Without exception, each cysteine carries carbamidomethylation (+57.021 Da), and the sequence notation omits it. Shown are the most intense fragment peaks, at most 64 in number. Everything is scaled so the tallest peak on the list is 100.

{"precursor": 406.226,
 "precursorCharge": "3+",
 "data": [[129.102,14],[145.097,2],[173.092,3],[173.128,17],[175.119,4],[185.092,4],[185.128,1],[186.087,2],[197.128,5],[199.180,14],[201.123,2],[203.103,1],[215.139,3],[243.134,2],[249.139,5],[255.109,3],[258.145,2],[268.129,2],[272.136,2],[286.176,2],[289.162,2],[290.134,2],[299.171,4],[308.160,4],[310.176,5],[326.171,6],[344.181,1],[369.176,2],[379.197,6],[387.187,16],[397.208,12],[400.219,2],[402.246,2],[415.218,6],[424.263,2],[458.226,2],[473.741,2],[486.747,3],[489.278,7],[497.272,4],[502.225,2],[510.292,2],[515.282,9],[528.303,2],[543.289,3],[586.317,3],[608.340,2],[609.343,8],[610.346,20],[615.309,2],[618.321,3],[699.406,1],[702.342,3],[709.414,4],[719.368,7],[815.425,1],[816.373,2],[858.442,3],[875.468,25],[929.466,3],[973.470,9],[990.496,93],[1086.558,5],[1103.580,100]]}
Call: LIDRTESLNR, 99%
PTMs: none; Calculated monoisotopic mass: 1215.6571 Da; Explained intensity: 63%; Bond coverage: 9 of 9; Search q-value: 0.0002; Protein: Lymphocyte-specific protein 1 (LSP1, P33241); Position in protein: 198-207; Precursor neutral mass: 1215.656 Da; Order taken from the database: none
Peak annotations:
175.119,y1
289.162,y2
402.246,y3
489.278,y4
618.321,y5
719.368,y6
875.468,y7
990.496,y8
1103.580,y9
815.425,b7
272.136,y2-NH3
702.342,y6-NH3
858.442,y7-NH3
973.470,y8-NH3
486.747,y8-H2O²⁺
1086.558,y9-NH3
543.289,y9-H2O²⁺
199.180,a2
400.219,p-H2O³⁺
173.128,int. SL-CO
201.123,int. SL
502.225,int. DRTE

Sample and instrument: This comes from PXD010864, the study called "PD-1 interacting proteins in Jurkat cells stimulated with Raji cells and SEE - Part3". The sample was obtained from Homo sapiens. The sample: strain: Jurkat T cells with Raji B cells; material: cell lysate; extract: Strep-Tactin affinity purification of PD-1 complexes. The peptides result from digestion with trypsin. The experiment used Orbitrap Fusion Lumos as its mass spectrometer. Processing: isotope clusters collapsed and converted to charge 1; other peaks left as measured.